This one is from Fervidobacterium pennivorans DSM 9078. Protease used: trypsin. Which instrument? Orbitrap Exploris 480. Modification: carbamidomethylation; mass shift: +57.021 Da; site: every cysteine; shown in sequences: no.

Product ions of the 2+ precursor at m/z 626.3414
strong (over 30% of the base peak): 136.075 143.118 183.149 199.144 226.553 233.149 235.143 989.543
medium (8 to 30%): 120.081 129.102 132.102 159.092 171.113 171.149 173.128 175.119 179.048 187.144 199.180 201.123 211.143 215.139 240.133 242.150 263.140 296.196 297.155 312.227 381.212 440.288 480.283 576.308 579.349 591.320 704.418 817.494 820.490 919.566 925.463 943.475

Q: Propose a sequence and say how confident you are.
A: YVGDLLSVVMR 0.99

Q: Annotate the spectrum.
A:
m/z 175.12: y1
m/z 591.32: y5
m/z 704.42: y6
m/z 817.49: y7
m/z 989.54: y9
m/z 263.14: b2
m/z 235.14: a2
m/z 136.08: immonium Y

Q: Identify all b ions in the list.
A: b2.

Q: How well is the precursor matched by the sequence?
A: The calculated m/z equals 626.3419; accordingly, the error equals -0.8 ppm.